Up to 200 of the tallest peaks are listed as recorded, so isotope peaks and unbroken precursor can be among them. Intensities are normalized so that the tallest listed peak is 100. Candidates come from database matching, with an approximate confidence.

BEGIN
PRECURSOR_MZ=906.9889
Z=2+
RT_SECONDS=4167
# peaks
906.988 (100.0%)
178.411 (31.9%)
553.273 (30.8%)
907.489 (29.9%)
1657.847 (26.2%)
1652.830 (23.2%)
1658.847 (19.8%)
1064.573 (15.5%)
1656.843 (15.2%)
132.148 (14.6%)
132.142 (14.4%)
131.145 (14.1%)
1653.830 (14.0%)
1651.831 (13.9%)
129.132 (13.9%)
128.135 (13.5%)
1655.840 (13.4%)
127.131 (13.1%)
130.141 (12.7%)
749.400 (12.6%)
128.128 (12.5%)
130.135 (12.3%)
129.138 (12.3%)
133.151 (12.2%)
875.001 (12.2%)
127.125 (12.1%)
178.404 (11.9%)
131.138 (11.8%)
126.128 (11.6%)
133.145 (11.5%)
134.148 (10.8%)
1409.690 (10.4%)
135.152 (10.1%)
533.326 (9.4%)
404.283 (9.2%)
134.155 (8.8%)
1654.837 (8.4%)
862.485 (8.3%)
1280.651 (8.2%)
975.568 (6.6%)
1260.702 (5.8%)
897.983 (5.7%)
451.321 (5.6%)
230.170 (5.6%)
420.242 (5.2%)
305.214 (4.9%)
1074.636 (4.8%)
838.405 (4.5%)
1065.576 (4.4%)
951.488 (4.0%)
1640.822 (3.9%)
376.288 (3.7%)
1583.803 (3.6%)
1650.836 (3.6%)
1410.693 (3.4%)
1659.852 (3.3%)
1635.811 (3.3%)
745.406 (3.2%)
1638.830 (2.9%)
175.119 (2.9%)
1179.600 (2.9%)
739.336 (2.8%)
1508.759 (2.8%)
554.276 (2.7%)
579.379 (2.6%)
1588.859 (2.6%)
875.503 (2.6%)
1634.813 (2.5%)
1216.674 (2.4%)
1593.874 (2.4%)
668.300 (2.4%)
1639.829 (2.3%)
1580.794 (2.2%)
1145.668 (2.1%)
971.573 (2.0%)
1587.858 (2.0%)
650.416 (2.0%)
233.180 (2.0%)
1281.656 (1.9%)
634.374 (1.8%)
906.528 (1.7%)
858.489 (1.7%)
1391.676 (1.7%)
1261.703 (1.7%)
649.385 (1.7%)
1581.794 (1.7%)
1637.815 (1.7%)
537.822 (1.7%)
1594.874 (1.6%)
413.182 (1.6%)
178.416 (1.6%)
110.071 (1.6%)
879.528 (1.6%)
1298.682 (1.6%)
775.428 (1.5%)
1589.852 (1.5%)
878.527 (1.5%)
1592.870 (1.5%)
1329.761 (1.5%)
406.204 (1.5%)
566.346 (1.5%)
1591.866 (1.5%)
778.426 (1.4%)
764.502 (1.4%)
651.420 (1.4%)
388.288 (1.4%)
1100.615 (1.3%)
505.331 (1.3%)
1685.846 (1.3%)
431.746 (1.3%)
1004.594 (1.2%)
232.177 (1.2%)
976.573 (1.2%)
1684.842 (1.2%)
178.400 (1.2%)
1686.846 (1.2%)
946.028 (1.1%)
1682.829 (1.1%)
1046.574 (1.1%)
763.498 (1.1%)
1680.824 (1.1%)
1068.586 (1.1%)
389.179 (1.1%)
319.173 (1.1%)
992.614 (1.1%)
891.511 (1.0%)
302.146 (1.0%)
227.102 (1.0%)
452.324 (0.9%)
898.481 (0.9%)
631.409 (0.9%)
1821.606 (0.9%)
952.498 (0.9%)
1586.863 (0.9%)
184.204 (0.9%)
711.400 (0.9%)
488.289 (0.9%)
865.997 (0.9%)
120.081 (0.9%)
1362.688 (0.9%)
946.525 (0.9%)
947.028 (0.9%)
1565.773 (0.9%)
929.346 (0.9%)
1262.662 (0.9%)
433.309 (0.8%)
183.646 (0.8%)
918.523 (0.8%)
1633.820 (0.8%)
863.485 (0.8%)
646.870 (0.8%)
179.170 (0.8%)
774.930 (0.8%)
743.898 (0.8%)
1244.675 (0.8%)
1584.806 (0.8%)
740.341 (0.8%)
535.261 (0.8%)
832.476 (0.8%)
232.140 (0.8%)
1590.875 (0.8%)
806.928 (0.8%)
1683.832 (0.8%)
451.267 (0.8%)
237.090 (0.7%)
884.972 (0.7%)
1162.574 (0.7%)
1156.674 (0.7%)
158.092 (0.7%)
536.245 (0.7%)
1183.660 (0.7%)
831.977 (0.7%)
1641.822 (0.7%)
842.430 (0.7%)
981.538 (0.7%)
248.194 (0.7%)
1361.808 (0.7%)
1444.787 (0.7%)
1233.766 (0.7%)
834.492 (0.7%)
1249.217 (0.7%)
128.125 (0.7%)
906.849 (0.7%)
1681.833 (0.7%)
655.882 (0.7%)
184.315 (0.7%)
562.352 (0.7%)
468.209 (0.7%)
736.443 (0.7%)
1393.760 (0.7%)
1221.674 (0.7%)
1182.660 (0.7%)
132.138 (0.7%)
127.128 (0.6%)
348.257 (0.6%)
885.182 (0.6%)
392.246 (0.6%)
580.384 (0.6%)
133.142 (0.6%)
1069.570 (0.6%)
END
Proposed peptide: [+304.2071]-VETDIIVADFSSGR - confident
Mods: a TMTpro tag on the N-terminus; Precursor error: +2.4 ppm; Matched intensity: 60%; Bond coverage: 13 of 13; Protein's organism: Homo sapiens; Precursor neutral mass: 1811.963 Da
Assigned peaks:
m/z 906.99: precursor++
m/z 553.27: y5
m/z 907.49: precursor++ isotope
m/z 1064.57: y10
m/z 132.15: reporter
m/z 132.14: reporter
m/z 131.15: reporter
m/z 129.13: reporter
m/z 128.14: reporter
m/z 127.13: reporter
m/z 130.14: reporter
m/z 749.40: b4
m/z 128.13: reporter
m/z 130.14: reporter
m/z 129.14: reporter
m/z 133.15: reporter
m/z 127.13: reporter
m/z 131.14: reporter
m/z 126.13: reporter
m/z 133.15: reporter
m/z 134.15: reporter
m/z 1409.69: y13
m/z 135.15: reporter
m/z 533.33: b2
m/z 404.28: b1
m/z 134.16: reporter
m/z 862.49: b5
m/z 1280.65: y12
m/z 975.57: b6
m/z 1260.70: b9
m/z 897.98: precursor-H2O++
m/z 305.21: cleaved tag
m/z 1074.64: b7
m/z 838.41: y8
m/z 1065.58: y10 isotope
m/z 951.49: y9
m/z 376.29: a1
m/z 1410.69: y13 isotope
m/z 175.12: y1
m/z 1179.60: y11
m/z 739.34: y7
m/z 554.28: y5 isotope
m/z 668.30: y6
m/z 1145.67: b8
m/z 1281.66: y12 isotope
m/z 634.37: b3
m/z 1391.68: y13-H2O
m/z 1261.70: b9 isotope
m/z 406.20: y4
m/z 505.33: a2
m/z 976.57: b6 isotope
m/z 389.18: y4-NH3
m/z 319.17: y3
m/z 302.15: y3-NH3
m/z 898.48: precursor-H2O++ isotope
m/z 952.50: y9 isotope
m/z 120.08: imm. F
m/z 863.49: b5 isotope
m/z 740.34: y7 isotope
m/z 535.26: y5-H2O
m/z 232.14: y2
m/z 1162.57: y11-NH3
m/z 158.09: y1-NH3
m/z 536.25: y5-NH3
m/z 834.49: a5
m/z 128.13: reporter
m/z 132.14: reporter
m/z 127.13: reporter
m/z 133.14: reporter

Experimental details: Sample species: Homo sapiens. Proteolysis: trypsin. Precursors were fragmented using HCD; instrument: Orbitrap Fusion Lumos.